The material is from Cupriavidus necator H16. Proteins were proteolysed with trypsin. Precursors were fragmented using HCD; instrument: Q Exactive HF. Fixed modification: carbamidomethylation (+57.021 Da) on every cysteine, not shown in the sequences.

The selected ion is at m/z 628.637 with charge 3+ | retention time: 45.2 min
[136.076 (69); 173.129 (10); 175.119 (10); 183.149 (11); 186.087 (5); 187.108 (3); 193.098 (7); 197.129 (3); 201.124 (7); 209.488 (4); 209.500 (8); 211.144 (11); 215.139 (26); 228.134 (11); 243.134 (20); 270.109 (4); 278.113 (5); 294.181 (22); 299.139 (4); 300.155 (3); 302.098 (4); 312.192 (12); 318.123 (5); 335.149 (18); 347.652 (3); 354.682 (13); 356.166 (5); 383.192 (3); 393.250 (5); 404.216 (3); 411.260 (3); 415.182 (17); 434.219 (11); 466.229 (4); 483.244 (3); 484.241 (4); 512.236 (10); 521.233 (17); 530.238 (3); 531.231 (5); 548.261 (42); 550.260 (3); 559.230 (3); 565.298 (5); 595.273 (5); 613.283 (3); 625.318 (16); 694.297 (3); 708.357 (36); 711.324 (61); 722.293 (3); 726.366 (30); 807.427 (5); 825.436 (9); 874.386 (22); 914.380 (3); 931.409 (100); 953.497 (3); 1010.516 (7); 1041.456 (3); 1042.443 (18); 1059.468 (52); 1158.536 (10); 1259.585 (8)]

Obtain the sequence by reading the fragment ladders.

The precursor at m/z 628.637, charge 3+, has a neutral mass of 1882.889 Da.

The y series is read from the C-terminus and starts from water plus a proton (19.018):
y1 175.119: +156.101 = R
y2 335.149: +160.030 = C(+57.02)
y3 434.219: +99.070 = V
y4 548.261: +114.042 = N
y5 711.324: +163.063 = Y
y6 874.386: +163.062 = Y
y7 931.409: +57.023 = G
y8 1059.468: +128.059 = Q
y9 1158.536: +99.068 = V
y10 1259.585: +101.049 = T
From: last y ion; to: whole peptide (MH+); difference: 624.31 = a gap of unknown composition

b series read N-terminus first; origin at a proton (1.007):
b2 243.134: +242.127 = possibly E + L/I, or K + N
b3 300.155: +57.021 = G
b4 415.182: +115.027 = D
b5 512.236: +97.054 = P
b6 625.318: +113.082 = L/I
b7 726.366: +101.048 = T
b8 825.436: +99.070 = V
b9 953.497: +128.061 = Q
b10 1010.516: +57.019 = G

These steps get as far as [242.127]GDPLTVQGYYNVCR, leaving the gaps open. L = Leu or Ile.

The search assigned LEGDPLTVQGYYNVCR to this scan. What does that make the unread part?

242.127 Da is LE, whose residues add up to 242.127.
Total: 1882.888 Da calculated, 1882.889 Da from the precursor.

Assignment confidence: very strong, 99%
Annotation: {"175.119": "y1", "335.149": "y2", "434.219": "y3", "548.261": "y4", "711.324": "y5", "356.166": "y5 2+", "874.386": "y6", "931.409": "y7", "1059.468": "y8", "530.238": "y8 2+", "1158.536": "y9", "1259.585": "y10", "243.134": "b2", "300.155": "b3", "415.182": "b4", "512.236": "b5", "625.318": "b6", "726.366": "b7", "825.436": "b8", "953.497": "b9", "1010.516": "b10", "318.123": "y2-NH3", "531.231": "y4-NH3", "694.297": "y5-NH3", "347.652": "y5-NH3 2+", "914.380": "y7-NH3", "1042.443": "y8-NH3", "708.357": "b7-H2O", "807.427": "b8-H2O", "215.139": "a2", "484.241": "a5", "173.129": "TV-CO internal", "183.149": "PL-CO internal", "186.087": "QG internal", "201.124": "TV internal", "211.144": "PL internal", "228.134": "VQ internal", "270.109": "GDP internal", "278.113": "YN internal", "294.181": "PLT-H2O internal", "302.098": "EGD internal", "312.192": "PLT internal", "383.192": "GDPL internal", "411.260": "PLTV internal", "136.076": "immonium Y"}